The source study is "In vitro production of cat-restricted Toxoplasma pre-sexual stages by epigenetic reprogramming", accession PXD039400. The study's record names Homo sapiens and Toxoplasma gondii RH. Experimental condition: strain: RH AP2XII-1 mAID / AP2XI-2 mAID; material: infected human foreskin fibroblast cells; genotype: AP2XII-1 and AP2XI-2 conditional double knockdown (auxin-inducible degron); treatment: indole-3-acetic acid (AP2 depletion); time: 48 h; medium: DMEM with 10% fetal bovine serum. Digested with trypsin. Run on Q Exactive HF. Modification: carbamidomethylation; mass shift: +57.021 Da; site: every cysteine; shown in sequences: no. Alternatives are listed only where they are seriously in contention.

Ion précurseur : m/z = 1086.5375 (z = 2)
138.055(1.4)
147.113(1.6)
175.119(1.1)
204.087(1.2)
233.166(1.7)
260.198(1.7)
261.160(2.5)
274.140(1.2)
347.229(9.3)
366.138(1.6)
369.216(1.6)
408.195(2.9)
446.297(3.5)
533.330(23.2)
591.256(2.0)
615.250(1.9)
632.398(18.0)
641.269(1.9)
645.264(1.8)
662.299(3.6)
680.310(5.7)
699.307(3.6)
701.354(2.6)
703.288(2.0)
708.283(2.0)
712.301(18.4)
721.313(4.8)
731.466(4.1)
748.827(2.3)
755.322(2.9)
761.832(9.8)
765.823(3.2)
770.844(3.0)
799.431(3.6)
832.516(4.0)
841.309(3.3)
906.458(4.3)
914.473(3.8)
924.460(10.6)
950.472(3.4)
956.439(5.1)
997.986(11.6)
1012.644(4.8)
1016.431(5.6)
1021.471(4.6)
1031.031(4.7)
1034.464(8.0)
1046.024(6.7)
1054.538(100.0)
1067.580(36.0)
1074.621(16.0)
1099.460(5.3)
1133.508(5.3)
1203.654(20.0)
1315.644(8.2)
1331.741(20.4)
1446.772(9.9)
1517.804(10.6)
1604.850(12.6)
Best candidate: IFM[+15.9949]CSADKENQTVVSVSLK, 0.99
Formula: C92H154N24O32S2
Monoisotopic mass: 2171.0602 Da
Mass error: +0.1 ppm
Bonds covered: 16 of 18
Observed mass: 2171.060 Da
Order not fixed by the main ion series: I1-F2, N10-Q11
Explained peaks: y(1) (147.113) | a(2) (233.166) | y(2) (260.198) | b(2) (261.160) | internal SVS (274.140) | y(3) (347.229) | b(3) (408.195) | y(4) (446.297) | y(5) (533.330) | b(5)-64 (591.256) | y(6) (632.398) | b(6)-64 (662.299) | b(6)-18 (708.283) | b(12)-18^2 (712.301) | b(12)^2 (721.313) | y(7) (731.466) | b(13)-18^2 (761.832) | b(13)^2 (770.844) | y(8) (832.516) | y(18)-17^2 (1021.471) | b(9)-64 (1034.464) | precursor-64^2 (1054.538) | y(10) (1074.621) | y(11) (1203.654) | y(12) (1331.741) | y(13) (1446.772) | y(14) (1517.804) | y(15) (1604.850)